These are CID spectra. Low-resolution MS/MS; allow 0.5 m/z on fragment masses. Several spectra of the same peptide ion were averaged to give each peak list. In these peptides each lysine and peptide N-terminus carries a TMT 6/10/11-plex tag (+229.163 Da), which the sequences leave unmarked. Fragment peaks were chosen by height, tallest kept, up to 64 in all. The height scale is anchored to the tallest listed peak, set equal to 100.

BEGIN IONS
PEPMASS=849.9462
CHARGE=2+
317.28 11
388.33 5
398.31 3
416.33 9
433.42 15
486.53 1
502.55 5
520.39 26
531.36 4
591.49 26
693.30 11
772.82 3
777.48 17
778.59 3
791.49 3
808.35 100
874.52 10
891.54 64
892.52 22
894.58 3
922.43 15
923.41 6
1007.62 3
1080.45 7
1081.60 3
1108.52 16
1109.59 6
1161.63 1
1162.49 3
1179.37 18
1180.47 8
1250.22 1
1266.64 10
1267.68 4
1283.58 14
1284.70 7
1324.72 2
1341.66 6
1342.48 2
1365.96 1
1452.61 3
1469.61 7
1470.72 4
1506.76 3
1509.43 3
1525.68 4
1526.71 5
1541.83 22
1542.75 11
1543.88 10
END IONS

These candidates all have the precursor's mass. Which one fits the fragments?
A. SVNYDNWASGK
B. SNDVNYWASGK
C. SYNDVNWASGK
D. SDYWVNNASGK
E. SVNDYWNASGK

Result: A, SVNYDNWASGK.

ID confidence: 0.99
Fragment assignments: b1 317.28, a2 388.33, b2-H2O 398.31, b2 416.33, y2 433.42, y3 520.39, y4 591.49, b4 693.30, y5 777.48, y5 M+1 778.59, b5-NH3 791.49, b5 808.35, y6-NH3 874.52, y6 891.54, y6 M+1 892.52, a6 894.58, b6 922.43, b6 M+1 923.41, b7 1108.52, b7 M+1 1109.59, b8-H2O 1161.63, b8-NH3 1162.49, b8 1179.37, b8 M+1 1180.47, b9 1266.64, b9 M+1 1267.68, y9 1283.58, y9 M+1 1284.70